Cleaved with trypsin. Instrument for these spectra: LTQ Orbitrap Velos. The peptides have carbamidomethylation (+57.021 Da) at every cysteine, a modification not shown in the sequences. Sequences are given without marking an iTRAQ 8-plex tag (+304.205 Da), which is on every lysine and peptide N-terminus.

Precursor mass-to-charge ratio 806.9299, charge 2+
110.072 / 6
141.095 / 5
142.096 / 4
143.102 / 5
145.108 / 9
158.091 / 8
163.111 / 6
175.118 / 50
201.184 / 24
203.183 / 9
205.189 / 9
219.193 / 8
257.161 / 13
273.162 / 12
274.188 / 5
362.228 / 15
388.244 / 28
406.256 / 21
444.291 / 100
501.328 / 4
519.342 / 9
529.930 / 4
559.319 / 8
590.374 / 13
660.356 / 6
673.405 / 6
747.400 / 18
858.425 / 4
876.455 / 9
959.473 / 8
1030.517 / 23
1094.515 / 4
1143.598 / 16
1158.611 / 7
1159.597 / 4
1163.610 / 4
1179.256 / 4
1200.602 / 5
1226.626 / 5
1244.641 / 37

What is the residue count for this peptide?
Its length is 12 residues.

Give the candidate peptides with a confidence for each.
1) TIAM(+15.99)ESTDGLVR	firm, 99%

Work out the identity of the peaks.
| m/z | ion |
|---|---|
| 444.291 | y4+ |
| 175.118 | y1+ |
| 1030.517 | y10-CH4SO+ |
| 406.256 | b1+ |
| 747.400 | y7+ |
| 1143.598 | y11-CH4SO+ |
| 590.374 | b3+ |
| 257.161 | y2-NH3+ |
| 876.455 | y8+ |
| 519.342 | b2+ |
| 959.473 | y9-CH4SO+ |
| 559.319 | y5+ |
| 158.091 | y1-NH3+ |
| 660.356 | y6+ |
| 274.188 | y2+ |
| 1094.515 | y10+ |
| 858.425 | y8-H2O+ |
| 501.328 | b2-H2O+ |